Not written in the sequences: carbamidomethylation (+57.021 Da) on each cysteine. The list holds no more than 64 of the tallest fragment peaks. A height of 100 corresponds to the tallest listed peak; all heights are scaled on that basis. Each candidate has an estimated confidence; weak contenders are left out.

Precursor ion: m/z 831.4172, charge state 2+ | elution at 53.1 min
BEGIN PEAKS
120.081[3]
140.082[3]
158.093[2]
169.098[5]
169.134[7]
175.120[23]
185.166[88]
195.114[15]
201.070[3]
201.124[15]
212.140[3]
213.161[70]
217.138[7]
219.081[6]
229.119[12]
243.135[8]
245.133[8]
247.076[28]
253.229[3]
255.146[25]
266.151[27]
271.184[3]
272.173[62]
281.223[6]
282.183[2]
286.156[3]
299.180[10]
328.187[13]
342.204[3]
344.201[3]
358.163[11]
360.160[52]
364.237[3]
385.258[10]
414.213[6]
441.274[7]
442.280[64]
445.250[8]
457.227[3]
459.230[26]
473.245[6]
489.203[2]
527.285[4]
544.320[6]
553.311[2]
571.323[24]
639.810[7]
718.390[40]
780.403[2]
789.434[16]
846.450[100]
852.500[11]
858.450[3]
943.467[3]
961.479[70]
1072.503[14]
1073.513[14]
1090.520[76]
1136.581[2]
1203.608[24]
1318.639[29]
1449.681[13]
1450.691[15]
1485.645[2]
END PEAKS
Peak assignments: {"y1+": 175.12, "y2+": 272.17, "y3+": 385.26, "y4+": 442.28, "y5+": 571.32, "y6+": 718.39, "y7+": 789.43, "y8+": 846.45, "y9+": 961.48, "y10+": 1090.52, "y11+": 1203.61, "y12+": 1318.64, "y13+": 1449.68, "b2+": 213.16, "b3+": 344.20, "b4+": 459.23, "y1-NH3+": 158.09, "y2-NH3+": 255.15, "y5-H2O+": 553.31, "y9-H2O+": 943.47, "y10-H2O+": 1072.50, "a2+": 185.17, "int DI-CO": 201.12, "int LM-CO": 217.14, "int MD-CO": 219.08, "int DI": 229.12, "int IE": 243.14, "int LM": 245.13, "int MD": 247.08, "int DIE": 358.16, "int LMD": 360.16, "int LMDI": 473.25, "int MDIE": 489.20, "imm(F)": 120.08, "y10-H2O+ iso1": 1073.51, "y13+ iso1": 1450.69}
Putative peptide: VLMDIEDGAFEGLPR
Estimated probability: 99%
Mods: none
Monoisotopic mass: 1660.8131 Da
Precursor neutral mass: 1660.820 Da
Order not fixed by the main ion series: V1-L2

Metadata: Derived from Homo sapiens. Fragmentation: HCD.